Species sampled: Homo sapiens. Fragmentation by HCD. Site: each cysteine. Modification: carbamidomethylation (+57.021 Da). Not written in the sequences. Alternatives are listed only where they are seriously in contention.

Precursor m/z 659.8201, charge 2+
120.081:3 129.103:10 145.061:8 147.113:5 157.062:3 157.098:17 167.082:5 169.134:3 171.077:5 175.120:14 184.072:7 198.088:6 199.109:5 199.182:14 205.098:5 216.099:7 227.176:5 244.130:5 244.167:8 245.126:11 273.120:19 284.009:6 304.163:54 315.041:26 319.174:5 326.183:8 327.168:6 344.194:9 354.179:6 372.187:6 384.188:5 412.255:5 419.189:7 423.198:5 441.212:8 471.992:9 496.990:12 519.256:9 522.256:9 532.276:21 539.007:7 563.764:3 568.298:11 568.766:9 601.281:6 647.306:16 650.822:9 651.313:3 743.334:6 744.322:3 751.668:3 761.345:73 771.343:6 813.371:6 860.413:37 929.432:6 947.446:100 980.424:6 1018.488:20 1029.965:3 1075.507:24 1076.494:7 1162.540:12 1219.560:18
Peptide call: VGSGASVNDLDER
Estimated confidence: almost certain, 99%
Modified residues: none
Calculated mass: 1317.6161 Da
Intensity explained: 67%
Backbone bonds with an ion: 12 of 12
From protein: Serine/threonine-protein phosphatase 6 regulatory ankyrin repeat subunit A (ANKRD28, O15084)
Protein positions: 458-470
Measured neutral mass: 1317.626 Da
Residues whose order the peaks leave open: none
Assigned peaks: {"y1": 175.120, "y2": 304.163, "y3": 419.189, "y4": 532.276, "y5": 647.306, "y6": 761.345, "y7": 860.413, "y8": 947.446, "y9": 1018.488, "y10": 1075.507, "y11": 1162.540, "y12": 1219.560, "b2": 157.098, "b3": 244.130, "b5": 372.187, "y6-H2O": 743.334, "y6-NH3": 744.322, "y8-H2O": 929.432, "y12-H2O^2": 601.281, "b5-H2O": 354.179, "b6-H2O": 441.212, "a2": 129.103, "a5": 344.194, "int(GS)": 145.061, "int(SGA-H2O)": 198.088, "int(SGA)": 216.099, "int(GSGA)": 273.120}